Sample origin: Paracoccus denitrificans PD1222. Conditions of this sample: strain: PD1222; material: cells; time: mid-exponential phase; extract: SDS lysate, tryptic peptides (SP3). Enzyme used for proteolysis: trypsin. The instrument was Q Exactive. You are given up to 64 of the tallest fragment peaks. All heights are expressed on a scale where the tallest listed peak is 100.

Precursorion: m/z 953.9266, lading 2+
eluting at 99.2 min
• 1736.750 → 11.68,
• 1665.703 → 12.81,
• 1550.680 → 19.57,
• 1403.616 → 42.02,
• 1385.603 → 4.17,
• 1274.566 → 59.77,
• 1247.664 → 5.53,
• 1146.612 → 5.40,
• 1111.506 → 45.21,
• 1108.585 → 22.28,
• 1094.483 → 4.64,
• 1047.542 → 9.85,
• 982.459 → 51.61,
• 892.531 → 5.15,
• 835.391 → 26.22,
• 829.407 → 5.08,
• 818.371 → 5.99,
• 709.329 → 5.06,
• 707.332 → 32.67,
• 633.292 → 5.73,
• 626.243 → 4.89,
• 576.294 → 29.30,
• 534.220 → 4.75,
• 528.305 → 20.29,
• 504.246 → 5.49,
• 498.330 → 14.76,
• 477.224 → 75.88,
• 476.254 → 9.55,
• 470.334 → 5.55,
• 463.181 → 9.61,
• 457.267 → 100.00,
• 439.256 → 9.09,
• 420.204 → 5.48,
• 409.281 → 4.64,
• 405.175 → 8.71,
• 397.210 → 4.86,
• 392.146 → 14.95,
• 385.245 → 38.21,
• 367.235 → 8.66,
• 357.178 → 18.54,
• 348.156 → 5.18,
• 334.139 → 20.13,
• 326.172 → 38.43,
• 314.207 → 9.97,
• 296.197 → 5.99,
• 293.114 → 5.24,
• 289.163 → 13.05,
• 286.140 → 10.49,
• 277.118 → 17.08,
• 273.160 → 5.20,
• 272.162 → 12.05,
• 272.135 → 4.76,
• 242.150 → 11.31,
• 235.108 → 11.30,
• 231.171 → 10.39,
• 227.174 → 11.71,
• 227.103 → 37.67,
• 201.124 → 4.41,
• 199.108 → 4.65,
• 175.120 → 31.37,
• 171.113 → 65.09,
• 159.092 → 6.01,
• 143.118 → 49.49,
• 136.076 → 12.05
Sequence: AVADFEYEFQMVGMNR (confidence 99%)
PTMs: none; Molecular formula: C84H123N21O26S2; Monoisotopic mass: 1905.8390 Da; Explained intensity: 63%; Source protein: Phosphopantetheine adenylyltransferase (coaD, A1BAJ6)
What each peak is: 136.076 [immonium Y]; 143.118 [a2]; 171.113 [b2]; 175.120 [y1]; 242.150 [b3]; 272.135 [y2-NH3]; 277.118 [internal-FE]; 286.140 [internal-VAD]; 289.163 [y2]; 293.114 [internal-EY]; 334.139 [internal-ADF]; 357.178 [b4]; 392.146 [internal-DFE]; 405.175 [internal-EFQ]; 420.204 [y3]; 463.181 [internal-ADFE]; 476.254 [a5]; 477.224 [y4]; 504.246 [b5]; 576.294 [y5]; 633.292 [b6]; 707.332 [y6]; 818.371 [y7-NH3]; 835.391 [y7]; 982.459 [y8]; 1094.483 [y9-NH3]; 1111.506 [y9]; 1274.566 [y10]; 1385.603 [y11-H2O]; 1403.616 [y11]; 1550.680 [y12]; 1665.703 [y13]; 1736.750 [y14]